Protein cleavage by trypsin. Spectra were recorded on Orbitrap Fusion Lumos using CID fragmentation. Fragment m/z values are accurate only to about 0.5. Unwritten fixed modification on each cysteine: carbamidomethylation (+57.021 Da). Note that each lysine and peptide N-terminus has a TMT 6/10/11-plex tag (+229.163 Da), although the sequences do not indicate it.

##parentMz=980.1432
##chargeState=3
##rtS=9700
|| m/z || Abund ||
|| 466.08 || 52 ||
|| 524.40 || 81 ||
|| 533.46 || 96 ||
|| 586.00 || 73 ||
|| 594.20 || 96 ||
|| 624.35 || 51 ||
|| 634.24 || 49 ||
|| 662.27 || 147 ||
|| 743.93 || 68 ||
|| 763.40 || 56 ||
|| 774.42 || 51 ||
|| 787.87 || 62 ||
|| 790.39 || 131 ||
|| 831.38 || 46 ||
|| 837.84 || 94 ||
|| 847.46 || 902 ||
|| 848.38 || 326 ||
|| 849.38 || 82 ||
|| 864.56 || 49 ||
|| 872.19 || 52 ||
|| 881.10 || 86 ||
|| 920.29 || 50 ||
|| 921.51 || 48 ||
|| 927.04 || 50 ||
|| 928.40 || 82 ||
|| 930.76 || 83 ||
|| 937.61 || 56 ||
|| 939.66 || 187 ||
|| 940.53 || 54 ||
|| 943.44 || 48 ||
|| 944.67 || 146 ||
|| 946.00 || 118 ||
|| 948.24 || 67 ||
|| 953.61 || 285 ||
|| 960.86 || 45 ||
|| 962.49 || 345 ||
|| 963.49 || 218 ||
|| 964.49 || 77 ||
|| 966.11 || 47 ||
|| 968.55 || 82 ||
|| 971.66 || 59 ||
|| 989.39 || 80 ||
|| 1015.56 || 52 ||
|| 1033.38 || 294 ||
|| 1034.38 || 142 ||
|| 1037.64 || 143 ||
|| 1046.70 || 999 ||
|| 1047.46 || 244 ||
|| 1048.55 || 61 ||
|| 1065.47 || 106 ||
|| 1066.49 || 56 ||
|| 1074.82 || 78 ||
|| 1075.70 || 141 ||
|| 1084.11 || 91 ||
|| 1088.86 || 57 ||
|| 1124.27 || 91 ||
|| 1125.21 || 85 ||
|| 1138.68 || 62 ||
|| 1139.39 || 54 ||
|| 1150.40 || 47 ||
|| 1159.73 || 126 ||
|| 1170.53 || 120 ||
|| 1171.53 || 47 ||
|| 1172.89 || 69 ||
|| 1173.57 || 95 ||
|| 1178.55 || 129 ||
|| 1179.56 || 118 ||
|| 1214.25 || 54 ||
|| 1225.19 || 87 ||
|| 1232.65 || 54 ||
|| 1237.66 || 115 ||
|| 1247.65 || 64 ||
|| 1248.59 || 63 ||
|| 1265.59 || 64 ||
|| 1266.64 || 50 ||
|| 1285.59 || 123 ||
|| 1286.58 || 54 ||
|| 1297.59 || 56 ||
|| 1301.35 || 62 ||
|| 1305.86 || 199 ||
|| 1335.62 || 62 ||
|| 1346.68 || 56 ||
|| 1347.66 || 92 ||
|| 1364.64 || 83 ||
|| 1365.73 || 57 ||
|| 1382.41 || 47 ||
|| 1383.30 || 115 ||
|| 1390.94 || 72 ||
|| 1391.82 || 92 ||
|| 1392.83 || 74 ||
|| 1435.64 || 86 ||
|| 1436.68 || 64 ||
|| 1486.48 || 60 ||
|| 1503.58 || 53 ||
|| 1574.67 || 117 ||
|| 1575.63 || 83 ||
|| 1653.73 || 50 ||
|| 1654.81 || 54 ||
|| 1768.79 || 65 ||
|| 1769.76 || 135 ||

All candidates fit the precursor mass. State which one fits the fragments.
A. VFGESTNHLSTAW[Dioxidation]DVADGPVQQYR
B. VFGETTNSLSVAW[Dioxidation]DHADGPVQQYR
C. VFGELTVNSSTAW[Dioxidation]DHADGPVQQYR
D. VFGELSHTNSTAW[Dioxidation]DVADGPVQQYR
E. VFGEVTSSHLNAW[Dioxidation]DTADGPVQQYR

B. How many b and y ions does each candidate match? 21 for A, 37 for B, 27 for C, 21 for D and 19 for E.

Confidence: very likely, 90%
Peak assignments:
m/z 1046.70: b17++
m/z 847.46: y7
m/z 962.49: y8
m/z 848.38: y7 isotope
m/z 1033.38: y9
m/z 953.61: b15++
m/z 963.49: y8 isotope
m/z 1305.86: y23++
m/z 662.27: b4
m/z 944.67: b15-H2O++
m/z 1034.38: y9 isotope
m/z 790.39: y6
m/z 1178.55: b9
m/z 1285.59: y11
m/z 1170.53: y10
m/z 1179.56: b9 isotope
m/z 1574.67: y13
m/z 1065.47: b8
m/z 533.46: b3 or b8++
m/z 594.20: y4
m/z 837.84: y14++
m/z 1347.66: b11-NH3
m/z 1435.64: b12
m/z 881.10: y15++
m/z 1364.64: b11
m/z 1575.63: y13 isotope
m/z 928.40: y16-H2O++
m/z 1768.79: b14
m/z 1265.59: b10
m/z 1436.68: b12 isotope
m/z 1247.65: b10-H2O
m/z 1301.35: b22++
m/z 787.87: y13++
m/z 1365.73: b11 isotope
m/z 1066.49: b8 isotope
m/z 937.61: y16++
m/z 763.40: b5
m/z 1346.68: b11-H2O
m/z 1286.58: y11 isotope
m/z 1654.81: b13 isotope
m/z 1503.58: y12
m/z 1015.56: y9-H2O
m/z 466.08: y3
m/z 1266.64: b10 isotope
m/z 1653.73: b13
m/z 864.56: b6
m/z 1171.53: y10 isotope